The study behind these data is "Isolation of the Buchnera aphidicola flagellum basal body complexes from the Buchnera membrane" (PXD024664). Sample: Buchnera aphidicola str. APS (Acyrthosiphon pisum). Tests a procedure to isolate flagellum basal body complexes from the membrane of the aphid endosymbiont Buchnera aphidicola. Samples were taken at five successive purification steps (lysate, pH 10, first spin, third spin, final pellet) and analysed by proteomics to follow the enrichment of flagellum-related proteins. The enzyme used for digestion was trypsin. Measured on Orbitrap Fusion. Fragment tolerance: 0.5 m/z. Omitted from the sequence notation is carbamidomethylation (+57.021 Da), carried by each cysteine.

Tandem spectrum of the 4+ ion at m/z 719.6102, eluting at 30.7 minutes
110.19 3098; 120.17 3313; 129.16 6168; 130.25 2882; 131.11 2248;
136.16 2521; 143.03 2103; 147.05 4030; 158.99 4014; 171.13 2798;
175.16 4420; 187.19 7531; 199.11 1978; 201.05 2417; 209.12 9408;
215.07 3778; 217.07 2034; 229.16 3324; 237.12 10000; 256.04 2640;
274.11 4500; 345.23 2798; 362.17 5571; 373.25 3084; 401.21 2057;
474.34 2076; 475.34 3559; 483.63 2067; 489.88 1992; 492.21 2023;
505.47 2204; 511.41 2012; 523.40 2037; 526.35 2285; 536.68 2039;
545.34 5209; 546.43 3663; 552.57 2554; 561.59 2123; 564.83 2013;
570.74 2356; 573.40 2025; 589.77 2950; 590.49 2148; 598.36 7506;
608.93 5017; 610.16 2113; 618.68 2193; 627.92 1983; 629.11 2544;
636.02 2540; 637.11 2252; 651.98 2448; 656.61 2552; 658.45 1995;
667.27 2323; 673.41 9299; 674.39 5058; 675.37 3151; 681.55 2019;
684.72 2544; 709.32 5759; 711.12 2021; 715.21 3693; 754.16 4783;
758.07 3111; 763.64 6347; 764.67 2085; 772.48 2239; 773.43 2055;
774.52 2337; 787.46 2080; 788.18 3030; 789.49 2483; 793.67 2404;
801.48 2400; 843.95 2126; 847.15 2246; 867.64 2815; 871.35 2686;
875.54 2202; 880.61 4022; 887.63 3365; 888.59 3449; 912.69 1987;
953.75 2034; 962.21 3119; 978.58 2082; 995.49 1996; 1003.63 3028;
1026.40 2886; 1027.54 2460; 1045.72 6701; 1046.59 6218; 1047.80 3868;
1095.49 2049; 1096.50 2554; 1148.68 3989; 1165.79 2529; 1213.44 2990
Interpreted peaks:
m/z 110.19: immonium H
m/z 129.16: y1-H2O
m/z 136.16: immonium Y
m/z 147.05: y1
m/z 209.12: a2
m/z 237.12: b2
m/z 362.17: y3
m/z 475.34: y4
m/z 608.93: y16^3
m/z 627.92: b19^3
m/z 651.98: y11^2
m/z 667.27: b6
m/z 681.55: b14^2
m/z 709.32: b21^3 or y12^2
m/z 715.21: p-H2O^4
m/z 758.07: y13^2
m/z 763.64: b22^3
m/z 787.46: b16^2
m/z 793.67: y14^2
m/z 843.95: y15^2
m/z 875.54: b18-H2O^2
m/z 880.61: y25^3
m/z 912.69: y16^2
m/z 962.21: y17^2
m/z 995.49: y8
m/z 1026.40: y19^2
m/z 1148.68: y22^2
m/z 1213.44: y23^2
Proposed peptide: HVTLESGTGAVHTAPDHGLEDYIISQK (prob. 0.99)
Modified residues: none
Molecular formula: C125H195N35O43
Precursor mass error: -1.1 ppm
Explained intensity: 33%
Cleavages seen: 16 of 26
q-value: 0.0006
Protein match: Isoleucine--tRNA ligase (ileS, P57249)
Residues: 324-350
Neutral mass: 2874.412 Da
Residues the ladder does not order: H1-V2, T3-L4, G7-T8, G9-A10, P15-D16, H17-L19, E20-Y22, S25-Q26